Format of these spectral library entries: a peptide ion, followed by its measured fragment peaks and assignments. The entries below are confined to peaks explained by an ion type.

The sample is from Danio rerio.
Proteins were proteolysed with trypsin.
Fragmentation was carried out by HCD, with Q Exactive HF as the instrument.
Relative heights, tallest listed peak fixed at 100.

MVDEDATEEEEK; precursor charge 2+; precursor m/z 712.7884
203.121 100 a_2+
231.116 21 b_2+
245.077 7 internal-DE
346.144 12 b_3+
663.280 7 y_5+
764.335 13 y_6+
835.366 16 y_7+
950.388 15 y_8+
1079.444 11 y_9+
1194.462 67 y_10+
Chance of being right: 99%

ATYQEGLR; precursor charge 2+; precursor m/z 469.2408
145.097 22 a_2+
173.092 17 b_2+
175.120 23 y_1+
318.147 17 b_3-H2O+
345.225 41 y_3+
383.199 17 y_6++
474.267 49 y_4+
602.326 65 y_5+
765.388 100 y_6+
Chance of being right: 99%